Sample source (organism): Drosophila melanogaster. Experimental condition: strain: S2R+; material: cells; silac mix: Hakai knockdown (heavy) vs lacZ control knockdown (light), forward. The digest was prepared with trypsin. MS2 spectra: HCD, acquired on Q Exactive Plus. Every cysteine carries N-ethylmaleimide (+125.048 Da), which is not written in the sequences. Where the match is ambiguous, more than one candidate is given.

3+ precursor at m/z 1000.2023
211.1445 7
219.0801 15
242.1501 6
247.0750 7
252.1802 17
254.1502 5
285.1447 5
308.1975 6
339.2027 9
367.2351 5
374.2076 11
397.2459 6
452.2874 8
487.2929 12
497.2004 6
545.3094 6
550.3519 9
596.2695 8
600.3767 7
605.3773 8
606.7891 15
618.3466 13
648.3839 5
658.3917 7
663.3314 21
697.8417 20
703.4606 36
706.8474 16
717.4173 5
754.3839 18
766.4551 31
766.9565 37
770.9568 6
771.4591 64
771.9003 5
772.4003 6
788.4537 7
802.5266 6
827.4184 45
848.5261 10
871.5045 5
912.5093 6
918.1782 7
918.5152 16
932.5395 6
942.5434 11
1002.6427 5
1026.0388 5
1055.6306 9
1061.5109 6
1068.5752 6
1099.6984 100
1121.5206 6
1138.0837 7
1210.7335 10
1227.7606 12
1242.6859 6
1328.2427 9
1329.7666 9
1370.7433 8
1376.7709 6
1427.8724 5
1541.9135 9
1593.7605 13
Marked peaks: {"a2": 219.0801, "b2": 247.0750, "y2": 252.1802, "int. PPL": 308.1975, "int. IQP": 339.2027, "int. PSLV": 397.2459, "int. PQLL": 452.2874, "int. TEHE": 497.2004, "y10^2": 550.3519, "y11-H2O^2": 605.3773, "y6": 703.4606, "y7": 802.5266, "y24^3": 918.1782, "y24^3 iso1": 918.5152, "y9": 1002.6427, "y10": 1099.6984, "y11-NH3": 1210.7335, "y11": 1227.7606, "y23^2": 1328.2427, "y24^2": 1376.7709, "y13": 1427.8724}
Best hit: DMPPLFNFTEHELSIQPSLVPQLLPK[Label:13C(6)15N(2)], high, 90%
Theoretical neutral mass: 2997.5765 Da
Error: +2.9 ppm
Matched intensity: 37%
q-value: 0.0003